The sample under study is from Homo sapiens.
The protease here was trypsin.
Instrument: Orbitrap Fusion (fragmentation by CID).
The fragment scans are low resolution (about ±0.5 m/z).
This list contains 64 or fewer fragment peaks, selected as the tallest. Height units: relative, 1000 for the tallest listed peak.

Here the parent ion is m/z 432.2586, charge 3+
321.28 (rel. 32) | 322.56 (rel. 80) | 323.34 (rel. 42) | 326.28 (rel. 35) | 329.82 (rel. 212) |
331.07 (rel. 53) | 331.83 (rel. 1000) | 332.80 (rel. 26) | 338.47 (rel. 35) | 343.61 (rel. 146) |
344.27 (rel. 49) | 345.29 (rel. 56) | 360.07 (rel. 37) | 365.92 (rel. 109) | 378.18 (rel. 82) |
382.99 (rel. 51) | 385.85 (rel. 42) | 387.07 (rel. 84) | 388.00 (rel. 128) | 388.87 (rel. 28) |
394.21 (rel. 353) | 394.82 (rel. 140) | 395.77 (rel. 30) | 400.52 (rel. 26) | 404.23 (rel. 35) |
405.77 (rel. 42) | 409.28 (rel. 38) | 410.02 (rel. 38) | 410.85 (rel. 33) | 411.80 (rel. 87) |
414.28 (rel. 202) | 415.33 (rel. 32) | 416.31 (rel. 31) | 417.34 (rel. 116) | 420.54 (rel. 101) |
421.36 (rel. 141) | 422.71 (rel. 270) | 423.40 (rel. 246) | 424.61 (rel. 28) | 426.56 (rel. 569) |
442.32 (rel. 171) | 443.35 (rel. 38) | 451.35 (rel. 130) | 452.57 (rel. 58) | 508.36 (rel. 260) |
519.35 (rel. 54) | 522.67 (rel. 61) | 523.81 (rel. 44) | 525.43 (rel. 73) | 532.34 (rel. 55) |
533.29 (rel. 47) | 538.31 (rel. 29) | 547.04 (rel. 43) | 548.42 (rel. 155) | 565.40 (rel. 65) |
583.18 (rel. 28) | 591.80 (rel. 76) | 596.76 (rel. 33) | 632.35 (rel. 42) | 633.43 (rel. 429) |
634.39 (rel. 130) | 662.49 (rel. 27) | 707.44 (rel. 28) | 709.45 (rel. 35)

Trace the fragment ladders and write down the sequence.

The precursor, m/z 432.2586 with charge state 3+, has neutral mass 1293.754 Da.

The y series goes from the C-terminus, and its starting value is water plus a proton (19.018):
y1 451.35: +432.33 = K(+304.21)
y2 508.36: +57.01 = G
y3 565.40: +57.04 = G
y4 662.49: +97.09 = P
What remains between the final y ion and the whole peptide (MH+)? 632.27 = a gap, left open

Stepping through the b ions from the N-terminus, beginning from a proton (1.007):
b2 519.35: +518.34 = a gap, perhaps D + V, or L/I + T, after taking off the terminal +304.21
b3 633.43: +114.08 = N

Sequence with mass gaps: {518.34}NPGGK(+304.21).

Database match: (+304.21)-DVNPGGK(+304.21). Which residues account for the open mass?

518.34 = (+304.21)-DV (calculated 518.303)
The whole peptide comes to 1293.754 Da, against 1293.754 measured.

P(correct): 0.99
Peaks accounted for:
* 451.35 = y(1)
* 508.36 = y(2)
* 565.40 = y(3)
* 662.49 = y(4)
* 331.83 = y(4)^2
* 519.35 = b(2)
* 633.43 = b(3)
* 365.92 = b(4)^2
* 394.21 = b(5)^2
* 422.71 = b(6)^2
* 548.42 = y(3)-NH3
* 426.56 = precursor-H2O^3
* 634.39 = b(3) iso1